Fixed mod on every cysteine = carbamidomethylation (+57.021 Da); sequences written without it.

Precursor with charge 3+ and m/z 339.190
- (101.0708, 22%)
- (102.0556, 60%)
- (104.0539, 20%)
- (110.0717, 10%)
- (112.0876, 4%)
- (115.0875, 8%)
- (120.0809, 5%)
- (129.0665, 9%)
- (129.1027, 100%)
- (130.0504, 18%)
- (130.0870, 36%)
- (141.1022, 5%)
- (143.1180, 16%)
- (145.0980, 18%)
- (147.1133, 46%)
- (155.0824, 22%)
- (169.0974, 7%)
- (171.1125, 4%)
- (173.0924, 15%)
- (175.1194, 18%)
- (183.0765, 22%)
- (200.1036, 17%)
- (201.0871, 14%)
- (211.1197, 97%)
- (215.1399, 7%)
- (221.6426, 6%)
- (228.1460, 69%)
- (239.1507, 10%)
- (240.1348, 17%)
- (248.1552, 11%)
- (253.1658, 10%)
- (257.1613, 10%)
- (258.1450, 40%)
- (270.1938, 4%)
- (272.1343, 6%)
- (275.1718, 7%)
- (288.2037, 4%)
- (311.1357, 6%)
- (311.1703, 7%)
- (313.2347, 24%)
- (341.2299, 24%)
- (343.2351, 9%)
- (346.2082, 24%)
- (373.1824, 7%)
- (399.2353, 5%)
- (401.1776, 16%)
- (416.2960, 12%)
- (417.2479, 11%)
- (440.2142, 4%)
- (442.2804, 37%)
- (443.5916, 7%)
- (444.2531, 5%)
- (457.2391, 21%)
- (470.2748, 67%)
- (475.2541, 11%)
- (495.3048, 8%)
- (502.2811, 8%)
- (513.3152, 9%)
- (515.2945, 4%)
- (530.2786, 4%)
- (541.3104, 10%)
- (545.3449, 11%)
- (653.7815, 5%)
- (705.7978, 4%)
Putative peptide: ARLEAEAQK, probability 99%
Calculated monoisotopic mass: 1014.5458 Da
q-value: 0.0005
Measured neutral mass: 1014.548 Da
Assignments: 101.07 = imm. Q | 102.06 = imm. E | 112.09 = imm. R-17 | 129.10 = y1-18 | 130.09 = y1-17 | 147.11 = y1 | 173.09 = internal EA-28 | 183.08 = internal EA-18 | 200.10 = internal AQ | 201.09 = internal EA | 211.12 = b2-17 | 228.15 = b2 | 257.16 = y2-18 | 258.15 = y2-17 | 270.19 = internal RL | 275.17 = y2 | 313.23 = a3 | 341.23 = b3 | 346.21 = y3 | 399.24 = internal RLE | 442.28 = a4 | 457.24 = y4-18 | 470.27 = b4 | 475.25 = y4 | 513.32 = a5 | 541.31 = b5

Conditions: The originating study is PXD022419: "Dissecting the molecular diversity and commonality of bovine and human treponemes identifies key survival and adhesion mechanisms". Recorded for this sample: material: cell pellet. Protein digestion was performed with trypsin. Measurements were performed with Q Exactive as the instrument.